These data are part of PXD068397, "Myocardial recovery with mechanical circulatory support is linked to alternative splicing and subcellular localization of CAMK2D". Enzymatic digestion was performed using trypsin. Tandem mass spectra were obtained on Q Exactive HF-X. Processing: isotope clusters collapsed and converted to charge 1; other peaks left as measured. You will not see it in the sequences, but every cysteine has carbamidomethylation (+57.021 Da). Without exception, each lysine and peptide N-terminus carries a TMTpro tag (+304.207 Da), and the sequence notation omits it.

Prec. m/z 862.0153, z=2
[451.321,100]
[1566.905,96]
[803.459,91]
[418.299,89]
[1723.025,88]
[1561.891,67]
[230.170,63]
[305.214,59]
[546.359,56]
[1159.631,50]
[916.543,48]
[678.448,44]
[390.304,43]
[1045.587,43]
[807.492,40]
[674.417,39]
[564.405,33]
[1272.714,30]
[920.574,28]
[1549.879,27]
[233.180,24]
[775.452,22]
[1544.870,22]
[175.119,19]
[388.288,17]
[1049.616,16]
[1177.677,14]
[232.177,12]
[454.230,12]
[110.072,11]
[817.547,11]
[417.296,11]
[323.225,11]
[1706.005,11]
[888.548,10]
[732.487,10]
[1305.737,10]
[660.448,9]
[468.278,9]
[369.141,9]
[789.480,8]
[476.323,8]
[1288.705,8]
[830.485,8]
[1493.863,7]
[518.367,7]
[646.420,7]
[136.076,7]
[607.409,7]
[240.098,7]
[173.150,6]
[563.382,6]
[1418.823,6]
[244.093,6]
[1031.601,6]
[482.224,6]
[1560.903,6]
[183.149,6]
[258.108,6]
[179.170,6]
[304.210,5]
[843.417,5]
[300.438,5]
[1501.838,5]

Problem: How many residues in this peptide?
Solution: 9 residues.

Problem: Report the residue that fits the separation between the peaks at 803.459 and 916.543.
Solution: The peaks are 113.084 apart, matching leucine or isoleucine (L/I) with residue mass 113.084.

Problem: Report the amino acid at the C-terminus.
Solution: Lysine, i.e. K.

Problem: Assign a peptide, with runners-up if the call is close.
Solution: LQQEIENLK
Assignment confidence: 0.85
Other possibilities: LQQELENLK, 0.15

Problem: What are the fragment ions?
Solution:
mz,ion
451.32,y1
564.41,y2
678.45,y3
807.49,y4
920.57,y5
1049.62,y6
1177.68,y7
1305.74,y8
418.30,b1
546.36,b2
674.42,b3
803.46,b4
916.54,b5
1045.59,b6
1159.63,b7
1272.71,b8
789.48,y4-18
1031.60,y6-18
1288.71,y8-17
390.30,a1
518.37,a2
646.42,a3
888.55,a5
1723.03,p
240.10,int. QE-18
244.09,int. EN
258.11,int. QE
305.21,tag ion